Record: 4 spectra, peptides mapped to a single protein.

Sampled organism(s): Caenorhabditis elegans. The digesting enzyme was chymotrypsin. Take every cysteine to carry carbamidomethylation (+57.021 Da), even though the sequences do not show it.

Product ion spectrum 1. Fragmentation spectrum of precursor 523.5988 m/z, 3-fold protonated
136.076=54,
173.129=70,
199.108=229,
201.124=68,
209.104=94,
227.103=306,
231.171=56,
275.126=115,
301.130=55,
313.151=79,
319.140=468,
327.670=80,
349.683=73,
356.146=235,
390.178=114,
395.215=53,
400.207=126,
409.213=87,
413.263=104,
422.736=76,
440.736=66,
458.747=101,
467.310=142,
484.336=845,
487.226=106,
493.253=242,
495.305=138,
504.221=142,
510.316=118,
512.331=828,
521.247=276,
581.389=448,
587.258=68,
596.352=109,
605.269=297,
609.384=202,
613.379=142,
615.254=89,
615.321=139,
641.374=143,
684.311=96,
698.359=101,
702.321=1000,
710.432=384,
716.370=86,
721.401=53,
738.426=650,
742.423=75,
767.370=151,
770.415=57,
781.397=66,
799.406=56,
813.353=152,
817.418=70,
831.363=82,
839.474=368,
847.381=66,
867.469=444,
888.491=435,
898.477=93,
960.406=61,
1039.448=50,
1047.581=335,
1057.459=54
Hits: {"KRAGVPEEPTNAHY": 0.99}
Annotated peaks: 319.140 y2; 390.178 y3; 504.221 y4; 605.269 y5; 702.321 y6; 831.363 y7; 960.406 y8; 1057.459 y9; 413.263 b4; 512.331 b5; 609.384 b6; 738.426 b7; 867.469 b8; 301.130 y2-H2O; 587.258 y5-H2O; 684.311 y6-H2O; 813.353 y7-H2O; 1039.448 y9-H2O; 495.305 b5-NH3; 721.401 b7-NH3; 484.336 a5; 581.389 a6; 710.432 a7; 839.474 a8; 199.108 int(PT); 209.104 int(AH); 227.103 int(PE); 313.151 int(PTN); 356.146 int(PEE); 521.247 int(PTNAH); 136.076 immonium Y

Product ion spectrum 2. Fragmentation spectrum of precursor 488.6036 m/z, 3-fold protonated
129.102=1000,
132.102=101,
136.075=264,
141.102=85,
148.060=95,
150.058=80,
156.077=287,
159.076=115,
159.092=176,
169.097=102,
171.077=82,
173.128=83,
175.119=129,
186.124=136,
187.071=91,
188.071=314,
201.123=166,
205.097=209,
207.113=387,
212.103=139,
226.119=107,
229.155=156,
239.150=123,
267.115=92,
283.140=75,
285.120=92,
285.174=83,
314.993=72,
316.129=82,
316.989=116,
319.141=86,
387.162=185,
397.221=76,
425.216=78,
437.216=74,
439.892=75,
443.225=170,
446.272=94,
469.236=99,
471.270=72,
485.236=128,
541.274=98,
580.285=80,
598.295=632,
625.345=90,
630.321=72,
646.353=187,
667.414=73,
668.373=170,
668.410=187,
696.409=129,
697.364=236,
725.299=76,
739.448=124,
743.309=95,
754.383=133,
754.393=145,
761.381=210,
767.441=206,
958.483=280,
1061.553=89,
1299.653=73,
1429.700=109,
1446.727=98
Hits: {"APNGKSIVVGAGKEH": 0.99}
Annotated peaks: 156.077 y1; 285.120 y2; 207.113 y3++; 541.274 y5; 598.295 y6; 697.364 y7; 169.097 b2; 283.140 b3; 668.373 b7; 767.441 b8; 580.285 y6-H2O; 226.119 b5-NH3++; 646.353 b14-NH3++; 141.102 a2; 739.448 a8; 397.221 int(PNGK)

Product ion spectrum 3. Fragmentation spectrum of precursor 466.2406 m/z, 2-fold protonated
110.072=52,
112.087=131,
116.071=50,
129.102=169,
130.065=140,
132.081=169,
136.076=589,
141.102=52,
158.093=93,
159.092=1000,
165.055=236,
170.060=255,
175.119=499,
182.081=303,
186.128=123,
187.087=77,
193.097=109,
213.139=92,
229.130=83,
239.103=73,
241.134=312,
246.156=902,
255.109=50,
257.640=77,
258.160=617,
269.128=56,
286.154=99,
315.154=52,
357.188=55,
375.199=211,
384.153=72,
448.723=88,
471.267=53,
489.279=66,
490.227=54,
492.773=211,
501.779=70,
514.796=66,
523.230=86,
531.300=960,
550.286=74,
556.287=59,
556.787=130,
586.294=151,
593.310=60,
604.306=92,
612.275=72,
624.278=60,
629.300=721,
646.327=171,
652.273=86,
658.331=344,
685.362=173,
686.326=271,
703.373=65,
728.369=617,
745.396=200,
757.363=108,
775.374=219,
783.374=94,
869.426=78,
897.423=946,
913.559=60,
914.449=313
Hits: {"WVDREAR": 0.99}
Annotated peaks: 175.119 y1; 246.156 y2; 375.199 y3; 531.300 y4; 646.327 y5; 745.396 y6; 286.154 b2; 686.326 b5; 757.363 b6; 158.093 y1-NH3; 229.130 y2-NH3; 357.188 y3-H2O; 257.640 y4-NH3++; 629.300 y5-NH3; 315.154 y5-NH3++; 728.369 y6-NH3; 258.160 a2; 658.331 a5; 112.087 immonium R-NH3; 159.092 immonium W

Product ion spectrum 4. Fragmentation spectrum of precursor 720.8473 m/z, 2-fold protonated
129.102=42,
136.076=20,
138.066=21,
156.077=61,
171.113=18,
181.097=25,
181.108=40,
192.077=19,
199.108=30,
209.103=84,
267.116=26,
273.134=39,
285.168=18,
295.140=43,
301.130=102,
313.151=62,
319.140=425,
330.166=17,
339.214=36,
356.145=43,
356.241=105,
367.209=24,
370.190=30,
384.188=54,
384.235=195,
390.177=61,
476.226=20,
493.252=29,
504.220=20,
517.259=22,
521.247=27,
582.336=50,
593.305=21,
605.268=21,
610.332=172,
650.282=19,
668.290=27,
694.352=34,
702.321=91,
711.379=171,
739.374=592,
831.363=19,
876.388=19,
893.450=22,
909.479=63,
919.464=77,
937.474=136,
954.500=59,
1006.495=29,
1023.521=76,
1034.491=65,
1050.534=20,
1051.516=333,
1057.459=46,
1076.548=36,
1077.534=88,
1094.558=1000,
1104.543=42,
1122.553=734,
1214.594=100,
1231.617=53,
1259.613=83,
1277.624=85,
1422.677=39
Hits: {"RAGVPEEPTNAHY": 0.99}
Annotated peaks: 319.140 y2; 390.177 y3; 504.220 y4; 605.268 y5; 702.321 y6; 831.363 y7; 1057.459 y9; 285.168 b3; 384.235 b4; 610.332 b6; 739.374 b7; 370.190 b7++; 937.474 b9; 1051.516 b10; 1122.553 b11; 1259.613 b12; 301.130 y2-H2O; 367.209 b4-NH3; 593.305 b6-NH3; 919.464 b9-H2O; 1034.491 b10-NH3; 517.259 b10-H2O++; 1104.543 b11-H2O; 356.241 a4; 582.336 a6; 711.379 a7; 909.479 a9; 1023.521 a10; 1094.558 a11; 1231.617 a12; 171.113 int(PT-CO); 181.097 int(PT-H2O); 181.108 int(AH-CO); 199.108 int(PT); 209.103 int(AH); 295.140 int(PTN-H2O); 313.151 int(PTN); 356.145 int(PEE); 384.188 int(PTNA); 521.247 int(PTNAH); 668.290 int(PEEPTN); 136.076 immonium Y

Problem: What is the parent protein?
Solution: WD_REPEATS_REGION domain-containing protein (CELE_T02H6.1, A9D0C6).

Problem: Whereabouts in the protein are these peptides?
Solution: KRAGVPEEPTNAHY (183-196), RAGVPEEPTNAHY (184-196), APNGKSIVVGAGKEH (425-439), WVDREAR (445-451).

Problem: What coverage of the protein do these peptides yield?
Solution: Coverage 7% (36/518 residues).